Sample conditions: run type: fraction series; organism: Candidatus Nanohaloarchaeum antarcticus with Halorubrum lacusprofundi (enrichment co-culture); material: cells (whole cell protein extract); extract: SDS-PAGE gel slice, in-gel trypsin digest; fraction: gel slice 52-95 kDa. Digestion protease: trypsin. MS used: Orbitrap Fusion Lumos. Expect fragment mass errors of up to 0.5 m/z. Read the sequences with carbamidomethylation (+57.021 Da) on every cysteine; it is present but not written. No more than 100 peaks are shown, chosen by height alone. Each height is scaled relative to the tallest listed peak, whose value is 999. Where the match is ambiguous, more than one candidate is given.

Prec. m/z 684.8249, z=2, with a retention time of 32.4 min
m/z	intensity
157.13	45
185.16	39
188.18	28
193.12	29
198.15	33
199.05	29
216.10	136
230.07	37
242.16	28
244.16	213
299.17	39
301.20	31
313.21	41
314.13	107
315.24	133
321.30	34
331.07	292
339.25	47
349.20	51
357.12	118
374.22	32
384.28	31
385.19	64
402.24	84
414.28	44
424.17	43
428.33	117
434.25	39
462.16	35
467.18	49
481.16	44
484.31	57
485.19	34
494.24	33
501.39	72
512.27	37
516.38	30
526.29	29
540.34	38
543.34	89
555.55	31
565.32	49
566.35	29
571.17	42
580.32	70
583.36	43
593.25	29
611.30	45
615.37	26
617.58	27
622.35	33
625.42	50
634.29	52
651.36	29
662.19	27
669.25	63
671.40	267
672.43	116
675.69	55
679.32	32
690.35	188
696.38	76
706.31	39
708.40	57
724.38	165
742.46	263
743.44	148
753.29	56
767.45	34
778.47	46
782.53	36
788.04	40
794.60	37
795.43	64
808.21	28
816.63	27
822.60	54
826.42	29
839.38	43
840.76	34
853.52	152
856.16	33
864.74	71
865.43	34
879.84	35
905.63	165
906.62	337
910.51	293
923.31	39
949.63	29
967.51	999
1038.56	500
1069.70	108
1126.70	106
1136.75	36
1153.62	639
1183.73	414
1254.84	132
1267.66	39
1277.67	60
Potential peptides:
- TNDAGGYFDLAPK 0.99
Modified residues: none
Theoretical neutral mass: 1367.6357 Da
Cleavages seen: 11 of 12
Neutral mass: 1367.635 Da
Residues whose order the peaks leave open: P12-K13
Fragment matches: 188.18 (a2+), 198.15 (b2-H2O+), 216.10 (b2+), 244.16 (y2+), 313.21 (b3-H2O+), 314.13 (b3-NH3+), 315.24 (y3+), 331.07 (b3+), 374.22 (a4+), 385.19 (b4-NH3+), 402.24 (b4+), 428.33 (y4+), 516.38 (b6+), 526.29 (y5-NH3+), 543.34 (y5+), 662.19 (b7-NH3+), 679.32 (b7+), 690.35 (y6+), 826.42 (b8+), 853.52 (y7+), 910.51 (y8+), 923.31 (b9-H2O+), 967.51 (y9+), 1038.56 (y10+), 1153.62 (y11+), 1267.66 (y12+)